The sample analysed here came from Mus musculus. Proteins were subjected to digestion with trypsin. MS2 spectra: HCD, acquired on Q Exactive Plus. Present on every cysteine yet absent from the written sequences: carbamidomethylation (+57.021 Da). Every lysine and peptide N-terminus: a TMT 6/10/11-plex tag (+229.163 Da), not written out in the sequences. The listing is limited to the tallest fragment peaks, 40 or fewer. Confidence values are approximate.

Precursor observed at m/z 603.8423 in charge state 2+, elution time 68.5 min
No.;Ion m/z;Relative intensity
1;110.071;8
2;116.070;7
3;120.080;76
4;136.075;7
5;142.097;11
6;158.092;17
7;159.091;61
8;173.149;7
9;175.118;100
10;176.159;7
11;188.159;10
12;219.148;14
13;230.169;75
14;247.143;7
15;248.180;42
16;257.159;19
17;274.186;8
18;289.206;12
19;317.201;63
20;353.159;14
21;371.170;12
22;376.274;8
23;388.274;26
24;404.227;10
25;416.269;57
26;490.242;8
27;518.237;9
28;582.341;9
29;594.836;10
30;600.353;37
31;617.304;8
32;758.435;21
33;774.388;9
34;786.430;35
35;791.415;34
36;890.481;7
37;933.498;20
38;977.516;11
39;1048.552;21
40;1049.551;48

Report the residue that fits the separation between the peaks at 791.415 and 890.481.
Difference 99.066, in line with valine (V) (residue mass 99.068).

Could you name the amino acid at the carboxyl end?
It is arginine (R).

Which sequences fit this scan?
{"SVPSWFVR": 0.99}

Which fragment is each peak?
120.080 imm. F
158.092 y1-NH3
159.091 imm. W
175.118 y1
219.148 internal FV-CO
230.169 cleaved tag
247.143 internal FV
257.159 y2-NH3
274.186 y2
289.206 a1
317.201 b1
353.159 internal PSW-H2O
371.170 internal PSW
388.274 a2
404.227 y3-NH3
416.269 b2
518.237 internal PSWF
582.341 b4-H2O
594.836 parent-H2O²⁺
600.353 b4
617.304 internal PSWFV
758.435 a5
774.388 y6-NH3
786.430 b5
791.415 y6
890.481 y7
933.498 b6

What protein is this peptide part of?
Isoleucine--tRNA ligase, cytoplasmic (Iars1, Q8BU30), residues 411 to 418.

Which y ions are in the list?
y1, y2, y6 and y7.